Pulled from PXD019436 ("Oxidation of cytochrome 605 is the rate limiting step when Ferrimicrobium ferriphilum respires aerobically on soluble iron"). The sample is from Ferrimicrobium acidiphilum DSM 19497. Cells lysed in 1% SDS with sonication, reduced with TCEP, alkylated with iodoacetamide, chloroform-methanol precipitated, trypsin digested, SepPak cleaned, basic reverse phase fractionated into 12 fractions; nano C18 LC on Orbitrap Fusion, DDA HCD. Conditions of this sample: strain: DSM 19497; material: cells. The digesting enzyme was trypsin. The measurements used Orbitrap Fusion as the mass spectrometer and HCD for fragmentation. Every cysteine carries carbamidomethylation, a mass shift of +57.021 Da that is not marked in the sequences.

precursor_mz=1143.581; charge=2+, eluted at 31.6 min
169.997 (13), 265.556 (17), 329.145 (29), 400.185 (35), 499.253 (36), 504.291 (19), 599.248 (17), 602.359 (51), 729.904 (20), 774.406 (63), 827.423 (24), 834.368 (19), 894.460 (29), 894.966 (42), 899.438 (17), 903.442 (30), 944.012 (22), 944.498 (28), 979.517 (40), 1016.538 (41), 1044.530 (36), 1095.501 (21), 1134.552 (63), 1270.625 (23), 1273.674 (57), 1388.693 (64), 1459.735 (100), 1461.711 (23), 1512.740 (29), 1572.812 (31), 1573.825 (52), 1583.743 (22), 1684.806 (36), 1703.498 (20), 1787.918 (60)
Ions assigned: 329.145 (b3), 400.185 (b4), 499.253 (b5), 602.359 (y6), 774.406 (y8), 827.423 (b8), 894.460 (y17²⁺), 894.966 (y17²⁺ M+1), 903.442 (y9), 944.012 (y18²⁺), 979.517 (y19²⁺), 1016.538 (y10), 1270.625 (b12), 1273.674 (y12), 1388.693 (y13), 1459.735 (y14), 1512.740 (b14), 1572.812 (y15), 1573.825 (y15 M+1), 1684.806 (b16), 1787.918 (y17)
Shortlist: {"AQEAVSQLADKQ(+0.98)LEGDVATGVR": "secure"}
Formula: C95H160N28O37 | Explained intensity: 73% | Protein's organism: Ferrimicrobium acidiphilum | Observed mass: 2285.147 Da | Residues whose order the peaks leave open: A1-E3, S6-Q7, K11-Q12, G15-D16, V17-R22